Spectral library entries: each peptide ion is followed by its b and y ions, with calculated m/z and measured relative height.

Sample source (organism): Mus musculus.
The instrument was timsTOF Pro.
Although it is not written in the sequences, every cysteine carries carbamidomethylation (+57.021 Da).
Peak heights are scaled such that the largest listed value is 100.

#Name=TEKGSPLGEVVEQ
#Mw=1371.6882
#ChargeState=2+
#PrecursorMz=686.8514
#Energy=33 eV
m/z, norm. int., Annotation
359.193, 26, b3
375.187, 100, y3
474.256, 85, y4
503.246, 73, b5
713.383, 84, b7
770.404, 32, b8
870.457, 55, y8
899.447, 100, b9
998.515, 53, b10
1097.584, 34, b11

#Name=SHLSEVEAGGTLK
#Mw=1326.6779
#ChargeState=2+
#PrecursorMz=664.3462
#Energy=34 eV
m/z, norm. int., Annotation
338.182, 75, b3
361.245, 35, y3
425.214, 34, b4
475.287, 42, y5
546.325, 36, y6
554.257, 34, b5
653.325, 29, b6
675.367, 45, y7
774.436, 22, y8
782.368, 39, b7
903.478, 19, y9
910.427, 48, b9
967.448, 100, b10
990.510, 37, y10
1103.594, 38, y11

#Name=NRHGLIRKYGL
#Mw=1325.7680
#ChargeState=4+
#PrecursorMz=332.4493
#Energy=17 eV
m/z, norm. int., Annotation
431.779, 85, y7++
460.290, 84, y8++
465.232, 80, b4
480.282, 55, y4
488.302, 100, b8++
578.316, 45, b5
636.383, 33, y5
749.467, 50, y6

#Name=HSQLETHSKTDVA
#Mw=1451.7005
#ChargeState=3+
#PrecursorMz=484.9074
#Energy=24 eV
m/z, norm. int., Annotation
353.157, 69, b3
417.199, 74, b7++
533.293, 51, y5
575.286, 81, b10++
595.283, 100, b5
620.325, 28, y6
632.799, 86, b11++
658.328, 45, y12++
682.334, 21, b12++
696.331, 23, b6